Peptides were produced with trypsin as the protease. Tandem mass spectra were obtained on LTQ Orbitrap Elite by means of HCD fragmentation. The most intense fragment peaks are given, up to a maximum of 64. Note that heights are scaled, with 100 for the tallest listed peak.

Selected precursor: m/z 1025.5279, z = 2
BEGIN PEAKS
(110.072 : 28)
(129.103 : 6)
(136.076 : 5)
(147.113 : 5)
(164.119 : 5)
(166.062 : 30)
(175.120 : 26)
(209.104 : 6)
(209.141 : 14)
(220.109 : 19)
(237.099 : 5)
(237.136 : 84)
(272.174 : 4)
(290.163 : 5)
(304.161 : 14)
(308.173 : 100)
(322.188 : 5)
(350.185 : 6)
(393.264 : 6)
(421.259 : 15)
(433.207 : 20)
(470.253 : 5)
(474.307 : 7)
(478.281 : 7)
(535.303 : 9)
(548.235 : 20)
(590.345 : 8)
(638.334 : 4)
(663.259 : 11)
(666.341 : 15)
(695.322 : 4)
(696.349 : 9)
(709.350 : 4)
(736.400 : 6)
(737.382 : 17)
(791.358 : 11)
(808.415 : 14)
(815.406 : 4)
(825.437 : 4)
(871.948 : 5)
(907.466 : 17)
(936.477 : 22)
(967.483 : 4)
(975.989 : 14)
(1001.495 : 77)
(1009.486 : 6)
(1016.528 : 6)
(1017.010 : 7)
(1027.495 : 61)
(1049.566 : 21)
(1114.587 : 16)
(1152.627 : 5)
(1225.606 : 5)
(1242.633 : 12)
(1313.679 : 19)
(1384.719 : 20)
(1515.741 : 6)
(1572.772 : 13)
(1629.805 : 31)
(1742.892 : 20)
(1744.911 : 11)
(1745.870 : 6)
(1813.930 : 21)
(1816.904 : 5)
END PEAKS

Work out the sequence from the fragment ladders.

The 2+ precursor ion, m/z 1025.5279, has neutral mass 2049.041 Da.

y ions: C-terminus first, starting mass water plus a proton (19.018):
y1 175.120: +156.102 = R
y2 304.161: +129.041 = E
y3 433.207: +129.046 = E
y4 548.235: +115.028 = D
y5 663.259: +115.024 = D
y6 791.358: +128.099 = K
y8 1001.495: +210.137 = a gap, perhaps L/I + P
y9 1114.587: +113.092 = L/I
y10 1242.633: +128.046 = Q
y11 1313.679: +71.046 = A
y12 1384.719: +71.040 = A
y13 1515.741: +131.022 = M
y14 1572.772: +57.031 = G
y15 1629.805: +57.033 = G
y16 1742.892: +113.087 = L/I
y17 1813.930: +71.038 = A
Going from the last y ion to the whole peptide (MH+): 236.12 = a gap, perhaps H + V

b series read N-terminus first; origin at a proton (1.007):
b2 237.136: +236.129 = a gap, perhaps H + V
b3 308.173: +71.037 = A
b4 421.259: +113.086 = L/I
b5 478.281: +57.022 = G
b6 535.303: +57.022 = G
b7 666.341: +131.038 = M
b8 737.382: +71.041 = A
b9 808.415: +71.033 = A
b10 936.477: +128.062 = Q
b11 1049.566: +113.089 = L/I

Sequence with mass gaps: [236.129 Da]ALGGMAAQL[210.137 Da]KDDEER. I and L are not distinguished.

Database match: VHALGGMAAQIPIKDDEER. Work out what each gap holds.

VH weighs 236.127, for the gap of 236.129.
PI weighs 210.137, for the gap of 210.137.
Peptide mass: 2049.031 Da (calculated).

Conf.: confident, 99%
Peak labels: 308.173 is b3 | 237.136 is b2 | 1001.495 is y8 | 1629.805 is y15 | 110.072 is imm(H) | 175.120 is y1 | 936.477 is b10 | 1813.930 is y17 | 1049.566 is b11 | 1384.719 is y12 | 1742.892 is y16 | 433.207 is y3 | 548.235 is y4 | 1313.679 is y11 | 907.466 is y17²⁺ | 737.382 is b8 | 1114.587 is y9 | 666.341 is b7 | 421.259 is b4 | 808.415 is b9 | 304.161 is y2 | 975.989 is y18²⁺ | 209.141 is a2 | 1572.772 is y14 | 1242.633 is y10 | 791.358 is y6 | 663.259 is y5 | 535.303 is b6 | 478.281 is b5 | 1017.010 is prec-NH3²⁺ | 209.104 is int HA | 1515.741 is y13 | 393.264 is a4 | 1016.528 is prec-H2O²⁺ | 322.188 is int HAL | 1225.606 is y10-NH3 | 871.948 is y16²⁺ | 290.163 is b3-H2O | 815.406 is y15²⁺ | 967.483 is y18-NH3²⁺